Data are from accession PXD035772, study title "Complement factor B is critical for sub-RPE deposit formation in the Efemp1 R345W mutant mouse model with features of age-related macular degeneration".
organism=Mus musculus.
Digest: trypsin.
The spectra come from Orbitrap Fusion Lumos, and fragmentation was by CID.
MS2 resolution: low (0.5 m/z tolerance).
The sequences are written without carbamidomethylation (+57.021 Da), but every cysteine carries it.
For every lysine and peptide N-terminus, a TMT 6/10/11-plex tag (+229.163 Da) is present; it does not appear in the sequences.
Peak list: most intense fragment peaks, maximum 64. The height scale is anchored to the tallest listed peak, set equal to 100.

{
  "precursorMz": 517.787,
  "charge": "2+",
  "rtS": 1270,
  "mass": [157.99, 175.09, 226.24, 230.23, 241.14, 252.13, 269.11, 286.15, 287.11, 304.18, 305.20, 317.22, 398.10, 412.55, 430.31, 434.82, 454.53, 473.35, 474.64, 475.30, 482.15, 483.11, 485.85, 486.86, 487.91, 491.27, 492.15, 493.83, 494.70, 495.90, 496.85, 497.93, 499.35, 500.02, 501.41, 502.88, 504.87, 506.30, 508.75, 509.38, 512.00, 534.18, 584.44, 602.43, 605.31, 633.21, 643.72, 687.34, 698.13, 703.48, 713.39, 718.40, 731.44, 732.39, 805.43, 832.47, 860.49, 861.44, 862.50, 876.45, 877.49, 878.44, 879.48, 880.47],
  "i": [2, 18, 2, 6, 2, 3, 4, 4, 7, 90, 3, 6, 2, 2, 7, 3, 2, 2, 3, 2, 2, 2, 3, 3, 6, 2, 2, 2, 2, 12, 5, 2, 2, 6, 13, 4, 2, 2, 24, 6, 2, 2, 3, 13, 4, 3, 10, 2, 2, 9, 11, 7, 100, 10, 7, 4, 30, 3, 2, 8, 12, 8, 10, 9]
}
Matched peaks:
mz,ion
175.09,y1
286.15,y2-H2O
287.11,y2-NH3
304.18,y2
317.22,b1
430.31,b2
473.35,a3
501.41,b3
508.75,parent-H2O 2+
584.44,b4-H2O
602.43,b4
605.31,y5
703.48,a5
713.39,b5-H2O
718.40,y6
731.44,b5
732.39,b5 iso1
832.47,a6
860.49,b6
861.44,b6 iso1
Putative IDs:
- SLATEER: confident, 99%
Cleavages seen: 6 of 6
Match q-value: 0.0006
Order not shown by the fragments: none